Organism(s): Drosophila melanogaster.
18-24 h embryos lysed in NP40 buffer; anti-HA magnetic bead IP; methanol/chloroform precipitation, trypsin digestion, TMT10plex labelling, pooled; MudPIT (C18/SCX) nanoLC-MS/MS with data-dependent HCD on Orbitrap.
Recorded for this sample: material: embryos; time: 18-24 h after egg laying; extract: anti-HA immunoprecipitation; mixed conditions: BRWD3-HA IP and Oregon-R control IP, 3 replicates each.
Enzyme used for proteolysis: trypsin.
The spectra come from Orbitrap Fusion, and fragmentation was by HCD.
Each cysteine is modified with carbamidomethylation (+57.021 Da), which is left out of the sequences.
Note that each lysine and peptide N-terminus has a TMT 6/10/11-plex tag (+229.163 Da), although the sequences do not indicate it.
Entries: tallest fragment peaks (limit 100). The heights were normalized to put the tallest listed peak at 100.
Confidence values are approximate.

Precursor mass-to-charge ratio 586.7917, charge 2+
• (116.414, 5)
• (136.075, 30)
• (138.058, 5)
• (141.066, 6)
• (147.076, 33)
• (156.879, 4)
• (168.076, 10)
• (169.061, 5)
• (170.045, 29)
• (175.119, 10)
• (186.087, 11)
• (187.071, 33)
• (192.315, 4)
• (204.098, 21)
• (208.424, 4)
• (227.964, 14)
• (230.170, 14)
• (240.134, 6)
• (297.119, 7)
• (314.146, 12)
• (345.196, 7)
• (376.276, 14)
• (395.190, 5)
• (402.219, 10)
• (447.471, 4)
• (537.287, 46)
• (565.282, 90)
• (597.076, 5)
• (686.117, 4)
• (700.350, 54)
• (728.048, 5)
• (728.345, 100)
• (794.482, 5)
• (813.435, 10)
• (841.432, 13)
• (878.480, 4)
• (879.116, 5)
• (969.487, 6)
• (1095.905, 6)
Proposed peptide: DGYYIQGQ
Confidence in the match: 0.99
Theoretical neutral mass: 1171.5712 Da
Mass error: -2.0 ppm
Explained intensity: 75%
Source protein: GTP-binding nuclear protein Ran (Ran, Q9VZ23)
Protein's organism: Drosophila melanogaster
Residues whose order the peaks leave open: none
Identified fragments: 136.08 = immonium Y, 147.08 = y1, 186.09 = y2-18, 187.07 = y2-17, 204.10 = y2, 230.17 = cleaved tag, 314.15 = y3-18, 345.20 = b1, 402.22 = b2, 537.29 = a3, 565.28 = b3, 700.35 = a4, 728.35 = b4, 813.44 = a5, 841.43 = b5, 969.49 = b6